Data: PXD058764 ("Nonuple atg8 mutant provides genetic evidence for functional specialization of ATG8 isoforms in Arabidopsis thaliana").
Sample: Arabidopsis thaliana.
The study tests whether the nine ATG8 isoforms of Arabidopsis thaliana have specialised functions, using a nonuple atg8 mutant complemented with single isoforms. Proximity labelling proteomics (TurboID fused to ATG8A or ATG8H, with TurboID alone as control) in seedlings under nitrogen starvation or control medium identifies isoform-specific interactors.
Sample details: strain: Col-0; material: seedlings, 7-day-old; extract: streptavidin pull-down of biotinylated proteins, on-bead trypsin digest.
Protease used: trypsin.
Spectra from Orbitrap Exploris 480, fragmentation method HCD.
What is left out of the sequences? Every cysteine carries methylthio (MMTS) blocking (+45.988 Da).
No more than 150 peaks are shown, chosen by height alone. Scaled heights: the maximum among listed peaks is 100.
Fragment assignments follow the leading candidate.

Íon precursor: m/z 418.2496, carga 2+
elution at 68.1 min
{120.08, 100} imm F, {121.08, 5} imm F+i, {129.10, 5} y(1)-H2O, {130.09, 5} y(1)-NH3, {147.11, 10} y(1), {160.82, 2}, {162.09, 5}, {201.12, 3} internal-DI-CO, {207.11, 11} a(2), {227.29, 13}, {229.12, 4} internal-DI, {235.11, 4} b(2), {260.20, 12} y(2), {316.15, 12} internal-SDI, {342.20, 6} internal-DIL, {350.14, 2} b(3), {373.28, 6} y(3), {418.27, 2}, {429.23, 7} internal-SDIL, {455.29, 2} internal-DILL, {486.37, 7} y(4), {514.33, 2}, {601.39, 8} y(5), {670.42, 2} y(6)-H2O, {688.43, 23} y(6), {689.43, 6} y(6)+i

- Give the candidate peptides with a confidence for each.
    FSDILLK [0.95]

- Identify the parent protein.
  O-fucosyltransferase 15 (OFUT15, F4HYR4), residues 600 to 606 (shared; other genes: 8).

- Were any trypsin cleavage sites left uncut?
  The peptide contains none.

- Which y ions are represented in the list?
  y1, y2, y3, y4, y5 and y6.